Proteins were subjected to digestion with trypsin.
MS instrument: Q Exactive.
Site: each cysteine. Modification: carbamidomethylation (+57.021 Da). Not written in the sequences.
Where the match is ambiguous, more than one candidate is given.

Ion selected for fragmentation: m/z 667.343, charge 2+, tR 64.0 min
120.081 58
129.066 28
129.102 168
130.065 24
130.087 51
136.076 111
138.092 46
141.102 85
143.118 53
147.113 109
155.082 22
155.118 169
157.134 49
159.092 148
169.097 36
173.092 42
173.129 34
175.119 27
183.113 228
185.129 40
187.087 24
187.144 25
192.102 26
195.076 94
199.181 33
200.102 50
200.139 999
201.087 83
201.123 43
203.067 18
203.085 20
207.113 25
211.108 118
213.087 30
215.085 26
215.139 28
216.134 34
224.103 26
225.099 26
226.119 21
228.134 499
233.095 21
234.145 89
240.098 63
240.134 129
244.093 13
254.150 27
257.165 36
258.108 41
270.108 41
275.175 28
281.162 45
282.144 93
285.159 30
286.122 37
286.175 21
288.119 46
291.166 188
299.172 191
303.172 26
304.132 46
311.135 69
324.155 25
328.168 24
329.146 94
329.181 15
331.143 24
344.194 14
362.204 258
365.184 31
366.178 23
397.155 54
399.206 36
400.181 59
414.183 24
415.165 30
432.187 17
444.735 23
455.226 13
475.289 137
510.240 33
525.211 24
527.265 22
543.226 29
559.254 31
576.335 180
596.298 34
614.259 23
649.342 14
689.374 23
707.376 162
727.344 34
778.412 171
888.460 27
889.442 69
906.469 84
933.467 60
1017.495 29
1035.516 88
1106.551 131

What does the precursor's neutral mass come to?
With 1.00728 as the proton mass, (m/z − 1.00728) × 2 = 1332.671 Da.

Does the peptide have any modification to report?
Negative.

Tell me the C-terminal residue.
Lysine [K].

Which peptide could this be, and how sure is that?
1. NLAEQAMTLAGSK, secure, 99%

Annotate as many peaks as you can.
129.066 → int(AG)
129.102 → y1-H2O
130.087 → y1-NH3
147.113 → y1
157.134 → int(LA-CO)
173.092 → int(AE-CO)
185.129 → int(LA)
187.144 → int(TL-CO)
200.102 → int(QA)
200.139 → a2
201.087 → int(AE)
203.085 → int(AM)
211.108 → b2-NH3
215.085 → int(MT-H2O)
215.139 → int(TL)
216.134 → y2-H2O
228.134 → b2
233.095 → int(MT)
234.145 → y2
240.098 → int(EQ-H2O)
258.108 → int(EQ)
281.162 → b3-H2O
282.144 → b3-NH3
286.122 → int(AMT-H2O)
286.175 → int(TLA)
291.166 → y3
299.172 → b3
304.132 → int(AMT)
311.135 → int(AEQ-H2O)
329.146 → int(AEQ)
329.181 → int(LAGS)
331.143 → int(QAM)
344.194 → y4-H2O
362.204 → y4
400.181 → int(AEQA)
444.735 → y9-H2O++
475.289 → y5
576.335 → y6
707.376 → y7
778.412 → y8
888.460 → y9-H2O
889.442 → y9-NH3
906.469 → y9
1017.495 → y10-H2O
1035.516 → y10
1106.551 → y11

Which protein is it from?
Large ribosomal subunit protein uL16 (rplP, Q73PM5), residues 113 to 125.